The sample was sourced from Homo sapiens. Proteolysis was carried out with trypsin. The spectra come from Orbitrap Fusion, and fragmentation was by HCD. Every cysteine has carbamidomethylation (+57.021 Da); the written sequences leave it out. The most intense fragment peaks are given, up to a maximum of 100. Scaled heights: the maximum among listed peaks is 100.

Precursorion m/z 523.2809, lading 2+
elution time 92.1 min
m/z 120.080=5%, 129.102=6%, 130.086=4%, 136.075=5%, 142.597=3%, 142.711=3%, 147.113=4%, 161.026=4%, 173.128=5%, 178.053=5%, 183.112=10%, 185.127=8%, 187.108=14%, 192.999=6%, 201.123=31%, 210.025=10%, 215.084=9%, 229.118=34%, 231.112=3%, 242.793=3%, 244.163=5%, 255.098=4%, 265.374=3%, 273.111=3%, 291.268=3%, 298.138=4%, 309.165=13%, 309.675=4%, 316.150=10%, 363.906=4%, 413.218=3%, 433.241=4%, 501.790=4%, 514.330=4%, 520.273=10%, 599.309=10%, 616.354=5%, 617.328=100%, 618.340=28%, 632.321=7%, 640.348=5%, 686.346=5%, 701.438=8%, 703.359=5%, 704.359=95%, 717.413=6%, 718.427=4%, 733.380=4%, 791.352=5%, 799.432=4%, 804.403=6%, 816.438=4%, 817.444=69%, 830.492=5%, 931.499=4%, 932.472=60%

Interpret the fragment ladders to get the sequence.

The neutral mass is 1044.547 Da for the 2+ precursor at m/z 523.2809.

From a start of water plus a proton (19.018), the y ions read from the C-terminal end:
y1 185.127: +166.109 = R(+10.01)
y3 433.241: +248.114 = possibly F + T
y4 520.273: +87.032 = S
y5 617.328: +97.055 = P
y6 704.359: +87.031 = S
y7 817.444: +113.085 = L/I
y8 932.472: +115.028 = D
Difference between MH+ and the last y ion: 113.08 = L/I

Sequence with mass gaps: LDLSPS[gap 248.114]R(+10). Leu and Ile weigh the same, so both are written L.

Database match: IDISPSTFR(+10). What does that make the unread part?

TF accounts for the 248.114 gap (calc. 248.116).
Its calculated mass is 1044.548 Da, and the precursor gives 1044.547.

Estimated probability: 0.99
Labelled peaks: 617.33 [y5+], 704.36 [y6+], 817.44 [y7+], 932.47 [y8+], 229.12 [b2+], 201.12 [a2+], 309.17 [y5++], 316.15 [int DIS], 520.27 [y4+], 599.31 [y5-H2O+], 185.13 [y1+], 120.08 [imm F], 686.35 [y6-H2O+], 433.24 [y3+], 799.43 [y7-H2O+], 298.14 [int DIS-H2O]